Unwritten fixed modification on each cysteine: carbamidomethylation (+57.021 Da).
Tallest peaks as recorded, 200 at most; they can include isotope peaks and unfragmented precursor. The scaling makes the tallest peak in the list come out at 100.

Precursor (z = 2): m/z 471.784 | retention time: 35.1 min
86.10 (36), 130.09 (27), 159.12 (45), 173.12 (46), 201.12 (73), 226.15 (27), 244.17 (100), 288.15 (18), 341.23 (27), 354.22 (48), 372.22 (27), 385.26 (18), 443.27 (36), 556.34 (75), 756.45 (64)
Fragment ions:
244.17  y(2)
372.22  y(3)
443.27  y(4)
556.34  y(5)
756.45  y(7)
288.15  b(3)
130.09  y(1)-NH3
226.15  y(2)-H2O
159.12  a(2)
201.12  internal VT
Putative peptide: SVTVLAQPK
Chance of being right: 99%
Runners-up: none
Modifications: none; Calculated mass: 941.5546 Da; Explained intensity: 74%; Backbone bonds with an ion: 6 of 8; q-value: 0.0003; Precursor neutral mass: 941.553 Da; Residues the ladder does not order: S1-V2, P8-K9

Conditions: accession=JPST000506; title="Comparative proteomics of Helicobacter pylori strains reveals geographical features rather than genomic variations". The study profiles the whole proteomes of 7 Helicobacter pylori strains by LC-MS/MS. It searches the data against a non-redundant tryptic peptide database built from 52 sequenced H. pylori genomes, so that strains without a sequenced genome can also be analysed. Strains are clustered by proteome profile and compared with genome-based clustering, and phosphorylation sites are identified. Sample conditions: organism: Helicobacter pylori. Proteins were cut into peptides with trypsin.